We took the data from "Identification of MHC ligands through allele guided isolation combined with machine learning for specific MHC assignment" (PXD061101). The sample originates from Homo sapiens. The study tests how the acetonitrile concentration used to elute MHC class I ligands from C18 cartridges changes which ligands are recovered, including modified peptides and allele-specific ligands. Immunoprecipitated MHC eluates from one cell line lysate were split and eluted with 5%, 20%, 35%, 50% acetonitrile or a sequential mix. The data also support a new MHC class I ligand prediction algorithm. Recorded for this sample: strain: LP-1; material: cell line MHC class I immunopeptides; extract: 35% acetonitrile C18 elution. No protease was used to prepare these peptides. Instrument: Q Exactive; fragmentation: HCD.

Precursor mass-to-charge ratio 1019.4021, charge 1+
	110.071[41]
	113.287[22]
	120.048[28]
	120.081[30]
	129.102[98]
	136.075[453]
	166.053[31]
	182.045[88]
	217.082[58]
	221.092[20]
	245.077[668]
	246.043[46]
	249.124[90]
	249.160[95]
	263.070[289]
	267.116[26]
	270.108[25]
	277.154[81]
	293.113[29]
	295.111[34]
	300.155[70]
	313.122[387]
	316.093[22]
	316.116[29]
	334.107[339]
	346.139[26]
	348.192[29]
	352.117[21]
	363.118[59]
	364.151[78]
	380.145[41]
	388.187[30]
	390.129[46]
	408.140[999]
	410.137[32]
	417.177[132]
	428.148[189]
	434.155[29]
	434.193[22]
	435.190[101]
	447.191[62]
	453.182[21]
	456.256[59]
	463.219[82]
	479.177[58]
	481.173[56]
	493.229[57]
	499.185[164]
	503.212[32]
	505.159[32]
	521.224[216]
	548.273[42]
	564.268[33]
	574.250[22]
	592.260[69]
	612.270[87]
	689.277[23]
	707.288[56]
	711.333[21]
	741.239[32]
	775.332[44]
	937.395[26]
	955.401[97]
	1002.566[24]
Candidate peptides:
1. DEYIADM[+15.9949]F: 0.99
PTMs: oxidation on M7 | Chemical formula: C45H62N8O17S | Calculated monoisotopic mass: 1018.3954 Da | Intensity explained: 83% | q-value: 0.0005 | Source protein: Reticulocalbin-1 (RCN1, Q15293) | Residues: 226-233 | Organism: Homo sapiens | Order not fixed by the main ion series: D1-E2, M7-F8
Annotated peaks: 408.140: b(3), 245.077: b(2), 136.075: immonium Y, 313.122: y(2), 334.107: internal ADM[+15.9949], 263.070: internal DM[+15.9949], 521.224: b(4), 428.148: y(3), 499.185: y(4), 435.190: y(4)-CH4SO, 955.401: p-CH4SO, 249.160: internal YI-CO, 249.124: y(2)-CH4SO, 612.270: y(5), 463.219: internal YIAD, 277.154: internal YI, 364.151: y(3)-CH4SO, 300.155: internal IAD, 592.260: b(5), 447.191: internal IADM[+15.9949], 217.082: a(2), 493.229: a(4), 707.288: b(6), 481.173: y(4)-H2O, 775.332: y(6), 548.273: y(5)-CH4SO, 380.145: a(3), 295.111: y(2)-H2O, 564.268: a(5), 410.137: y(3)-H2O, 503.212: b(4)-H2O, 120.081: immonium F, 293.113: internal EY, 348.192: internal YIA, 689.277: b(6)-H2O, 574.250: b(5)-H2O, 711.333: y(6)-CH4SO